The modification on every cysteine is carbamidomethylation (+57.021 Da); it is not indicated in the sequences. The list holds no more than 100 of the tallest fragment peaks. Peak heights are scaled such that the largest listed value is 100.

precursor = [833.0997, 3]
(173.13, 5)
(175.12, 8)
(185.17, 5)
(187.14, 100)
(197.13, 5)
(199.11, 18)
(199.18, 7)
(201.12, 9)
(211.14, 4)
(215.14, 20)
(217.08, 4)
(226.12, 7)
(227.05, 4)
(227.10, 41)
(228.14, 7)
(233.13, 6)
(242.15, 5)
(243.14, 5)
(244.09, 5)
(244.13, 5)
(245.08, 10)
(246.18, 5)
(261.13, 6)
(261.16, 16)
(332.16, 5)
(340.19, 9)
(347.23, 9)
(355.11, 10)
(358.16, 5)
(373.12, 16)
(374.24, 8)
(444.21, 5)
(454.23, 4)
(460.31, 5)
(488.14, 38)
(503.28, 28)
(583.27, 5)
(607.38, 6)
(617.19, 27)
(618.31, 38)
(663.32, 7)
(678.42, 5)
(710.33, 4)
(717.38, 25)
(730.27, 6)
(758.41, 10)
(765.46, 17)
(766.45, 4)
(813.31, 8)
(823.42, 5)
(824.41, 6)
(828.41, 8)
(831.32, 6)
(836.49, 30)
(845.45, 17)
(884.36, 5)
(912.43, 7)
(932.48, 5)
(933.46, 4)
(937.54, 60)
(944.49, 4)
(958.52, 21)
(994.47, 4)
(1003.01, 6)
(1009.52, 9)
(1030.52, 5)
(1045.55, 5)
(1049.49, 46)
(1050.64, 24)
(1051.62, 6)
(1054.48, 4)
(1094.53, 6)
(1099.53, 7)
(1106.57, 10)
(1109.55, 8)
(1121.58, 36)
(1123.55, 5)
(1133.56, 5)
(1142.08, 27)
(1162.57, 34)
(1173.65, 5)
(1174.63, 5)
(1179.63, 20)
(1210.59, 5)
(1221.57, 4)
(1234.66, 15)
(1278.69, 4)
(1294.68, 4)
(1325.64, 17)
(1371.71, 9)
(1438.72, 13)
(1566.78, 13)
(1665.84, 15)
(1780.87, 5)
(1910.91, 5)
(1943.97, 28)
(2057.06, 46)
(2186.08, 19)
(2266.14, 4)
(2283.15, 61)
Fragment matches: 261.16 (y2 +NK); 374.24 (y3 +I); 503.28 (y4 +E); 618.31 (y5 +N(deam)); 717.38 (y6 +V); 845.45 (y7 +Q); 958.52 (y8 +L); 1121.58 (y9 +Y); 1234.66 (y10 +L); 1371.71 (y11 +H); 1943.97 (y16); 2057.06 (y17 +I); 2186.08 (y18 +E); 2283.15 (y19 +P); 1142.08 (y19(2+)); 215.14 (b2 +TI); 244.13 (y2-NH3); 243.14 (y4-H2O(2+)); 828.41 (y7-NH3); 2266.14 (y19-NH3); 1133.56 (y19-NH3(2+)); 197.13 (b2-H2O); 1109.55 (b10-NH3); 187.14 (a2); 173.13 (int SL-CO); 199.11 (int PE-CO); 201.12 (int SL); 211.14 (int IP); 217.08 (int ES); 227.10 (int PE); 228.14 (int IN); 242.15 (int LQ); 244.09 (int NE); 340.19 (int IPE); 358.16 (int N(deam)EI); 444.21 (int INES); 583.27 (int PEINE)
Matches: {"TIPEINESLEHLYLQVN(deam)EINK": "99%"}
Modifications: deamidation on N17; Theoretical neutral mass: 2496.2748 Da; Share of listed intensity explained: 51%; Bond coverage: 14 of 20; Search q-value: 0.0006; From protein: Lumican (lum, Q6IQQ7); Position in protein: 274-294; Organism: Danio rerio

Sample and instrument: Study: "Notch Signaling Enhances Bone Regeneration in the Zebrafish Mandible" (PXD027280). The sample derives from Danio rerio. The study asks how Notch signaling affects bone regeneration after mandibular injury in zebrafish, using pharmacological Notch inhibition and conditional transgenic Notch stimulation. Proteomics of the regenerating mandible tissue was used to examine how Notch shapes the metabolic landscape of the callus. Conditions of this sample: material: regenerating mandible tissue. The enzyme used for digestion was trypsin. The data come from Q Exactive HF. Multiply charged fragments may be listed at their singly charged m/z, since the data were charge-deconvoluted.